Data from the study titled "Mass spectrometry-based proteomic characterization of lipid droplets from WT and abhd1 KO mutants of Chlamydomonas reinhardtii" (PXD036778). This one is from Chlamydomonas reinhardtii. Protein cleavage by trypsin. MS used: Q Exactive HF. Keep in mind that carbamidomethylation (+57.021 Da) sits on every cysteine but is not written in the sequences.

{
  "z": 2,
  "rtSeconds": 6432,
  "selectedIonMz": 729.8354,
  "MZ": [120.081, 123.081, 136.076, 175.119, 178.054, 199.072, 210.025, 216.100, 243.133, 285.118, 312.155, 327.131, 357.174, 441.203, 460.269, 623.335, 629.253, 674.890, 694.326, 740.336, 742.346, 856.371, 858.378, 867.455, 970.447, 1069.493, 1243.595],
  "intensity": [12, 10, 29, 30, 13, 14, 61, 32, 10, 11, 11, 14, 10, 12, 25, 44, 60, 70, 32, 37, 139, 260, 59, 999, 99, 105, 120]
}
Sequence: TNSSSDPFYWVR
Certainty: 0.99
Molecular formula: C66H91N17O21
Monoisotopic mass: 1457.6575 Da
Precursor mass error: -0.9 ppm
Matched intensity: 61%
Bond coverage: 6 of 11
Observed mass: 1457.656 Da
Ion assignments: 120.081 [imm F], 136.076 [imm Y], 175.119 [y1], 199.072 [b2-NH3], 216.100 [b2], 285.118 [b3-H2O], 460.269 [y3], 623.335 [y4], 867.455 [y6], 1069.493 [y8], 1243.595 [y10]